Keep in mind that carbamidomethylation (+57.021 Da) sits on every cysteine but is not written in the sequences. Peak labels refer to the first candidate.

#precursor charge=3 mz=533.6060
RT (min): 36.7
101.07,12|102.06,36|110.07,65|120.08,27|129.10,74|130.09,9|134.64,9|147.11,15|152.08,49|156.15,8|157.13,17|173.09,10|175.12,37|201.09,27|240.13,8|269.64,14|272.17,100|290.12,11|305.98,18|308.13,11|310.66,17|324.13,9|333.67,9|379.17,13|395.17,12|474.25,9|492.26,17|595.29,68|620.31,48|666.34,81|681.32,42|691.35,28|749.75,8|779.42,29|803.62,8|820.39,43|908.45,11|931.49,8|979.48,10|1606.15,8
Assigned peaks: 101.07 is Q immonium, 102.06 is E immonium, 110.07 is H immonium, 152.08 is a1, 173.09 is int AE-CO, 175.12 is y1, 201.09 is int AE, 269.64 is y4++, 272.17 is y2, 290.12 is b2-H2O, 308.13 is b2, 310.66 is b5++, 324.13 is int GHE, 333.67 is y6++, 379.17 is b3, 395.17 is int AGHE, 474.25 is b4-H2O, 492.26 is b4, 595.29 is y5, 620.31 is b5, 666.34 is y6, 691.35 is b6, 779.42 is y7, 820.39 is b7, 908.45 is y8, 979.48 is y9
Sequence: (+42.01)-HQALQAEIAGHEPR
ID confidence: 0.90
Chemical formula: C68H107N23O22
Precursor mass error: +0.0 ppm
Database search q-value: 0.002
Protein match: Spectrin alpha chain, non-erythrocytic 1 (SPTAN1, Q13813)
Protein positions: 826-839

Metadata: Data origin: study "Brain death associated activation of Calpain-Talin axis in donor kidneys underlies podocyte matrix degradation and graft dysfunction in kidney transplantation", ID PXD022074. The sample originates from Homo sapiens. Conditions of this sample: run type: fraction series; material: kidney cortex biopsy, pooled; fraction: gel slice 04. Cleavage enzyme: trypsin. The peptides were measured on Q Exactive HF.